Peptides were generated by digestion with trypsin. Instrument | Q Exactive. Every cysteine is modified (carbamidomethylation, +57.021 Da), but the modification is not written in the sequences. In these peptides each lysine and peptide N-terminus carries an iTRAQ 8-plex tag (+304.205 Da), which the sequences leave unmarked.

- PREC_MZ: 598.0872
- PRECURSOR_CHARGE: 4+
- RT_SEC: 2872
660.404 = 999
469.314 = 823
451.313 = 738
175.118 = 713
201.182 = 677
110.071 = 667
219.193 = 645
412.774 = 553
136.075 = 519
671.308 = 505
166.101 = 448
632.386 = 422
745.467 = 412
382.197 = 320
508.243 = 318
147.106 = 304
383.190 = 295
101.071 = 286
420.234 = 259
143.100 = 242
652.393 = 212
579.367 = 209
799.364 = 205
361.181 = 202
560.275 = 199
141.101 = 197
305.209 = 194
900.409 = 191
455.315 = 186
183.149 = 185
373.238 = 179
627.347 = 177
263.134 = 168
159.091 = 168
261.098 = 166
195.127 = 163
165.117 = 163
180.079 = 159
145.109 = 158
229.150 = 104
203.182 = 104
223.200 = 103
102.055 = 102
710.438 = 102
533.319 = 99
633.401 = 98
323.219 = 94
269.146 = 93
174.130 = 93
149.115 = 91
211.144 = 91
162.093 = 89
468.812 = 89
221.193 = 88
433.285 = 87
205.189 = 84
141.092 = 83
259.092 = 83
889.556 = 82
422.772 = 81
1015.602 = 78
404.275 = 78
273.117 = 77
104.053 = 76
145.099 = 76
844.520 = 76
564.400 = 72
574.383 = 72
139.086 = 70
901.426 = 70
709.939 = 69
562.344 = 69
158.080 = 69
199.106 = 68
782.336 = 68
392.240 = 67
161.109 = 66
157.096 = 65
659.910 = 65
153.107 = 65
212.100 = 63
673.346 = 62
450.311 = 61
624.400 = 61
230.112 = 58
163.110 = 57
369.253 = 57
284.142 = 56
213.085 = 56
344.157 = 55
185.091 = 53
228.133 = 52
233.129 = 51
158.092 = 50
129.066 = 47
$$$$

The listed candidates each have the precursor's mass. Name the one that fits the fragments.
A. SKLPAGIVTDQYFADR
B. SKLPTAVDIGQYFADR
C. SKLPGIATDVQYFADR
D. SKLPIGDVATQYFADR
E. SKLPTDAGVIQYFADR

D, i.e. SKLPIGDVATQYFADR. b and y ions with a match: 8 for A, 8 for B, 8 for C, 13 for D and 8 for E.

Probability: 0.99
Peak annotations: 101.071 -> Q immonium; 136.075 -> Y immonium; 158.092 -> y1-NH3+; 175.118 -> y1+; 273.117 -> y2-NH3+; 305.209 -> whole tag; 344.157 -> y3-NH3+; 361.181 -> y3+; 383.190 -> int. PIGD; 392.240 -> b1+; 412.774 -> b2++; 469.314 -> b3++; 508.243 -> y4+; 574.383 -> b5++; 660.404 -> b7++; 671.308 -> y5+; 709.939 -> b8++; 710.438 -> b8++ 13C; 745.467 -> b9++; 782.336 -> y6-NH3+; 799.364 -> y6+; 900.409 -> y7+